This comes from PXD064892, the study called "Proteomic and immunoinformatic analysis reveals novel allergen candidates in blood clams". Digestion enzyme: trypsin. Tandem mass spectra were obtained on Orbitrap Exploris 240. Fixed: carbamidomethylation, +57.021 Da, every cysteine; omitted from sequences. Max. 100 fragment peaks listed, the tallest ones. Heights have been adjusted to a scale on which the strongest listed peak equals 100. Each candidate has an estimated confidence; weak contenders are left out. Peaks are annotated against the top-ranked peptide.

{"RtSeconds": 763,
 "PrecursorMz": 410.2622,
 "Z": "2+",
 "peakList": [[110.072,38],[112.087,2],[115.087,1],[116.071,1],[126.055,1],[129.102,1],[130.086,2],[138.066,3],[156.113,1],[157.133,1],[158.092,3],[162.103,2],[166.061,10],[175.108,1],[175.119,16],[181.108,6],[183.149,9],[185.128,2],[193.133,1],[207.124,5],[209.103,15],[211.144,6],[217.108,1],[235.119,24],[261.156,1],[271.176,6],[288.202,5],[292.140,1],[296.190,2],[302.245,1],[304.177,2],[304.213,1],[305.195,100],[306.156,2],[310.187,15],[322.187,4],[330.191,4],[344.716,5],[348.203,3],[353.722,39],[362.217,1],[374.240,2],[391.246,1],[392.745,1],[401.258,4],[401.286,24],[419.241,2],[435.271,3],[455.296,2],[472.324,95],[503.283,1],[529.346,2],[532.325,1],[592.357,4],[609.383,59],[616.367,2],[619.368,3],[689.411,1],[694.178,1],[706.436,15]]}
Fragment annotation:
  305.20 y5^2
  472.32 y4
  609.38 y5
  353.72 y6^2
  110.07 immonium H
  235.12 int(PH)
  401.29 y3
  175.12 y1
  209.10 int(HA)
  706.44 y6
  183.15 a2
  211.14 b2
  181.11 int(HA-28)
  271.18 y2-17
  288.20 y2
  207.12 int(PH-28)
  330.19 b3-18
  322.19 int(HAI)
  592.36 y5-17
  401.26 p-18^2
  348.20 b3
  435.27 int(HAII)
  158.09 y1-17
  419.24 b4
  455.30 y4-17
  306.16 int(PHA)
  112.09 immonium R-17
  185.13 int(AI)
  157.13 int(AI-28)
  532.33 b5
  193.13 b2-18
  689.41 y6-17
  391.25 a4
Proposed peptides:
- LPHAIIR, probability 0.50
- LPHAILR, probability 0.50
I/L variants: identical fragment masses.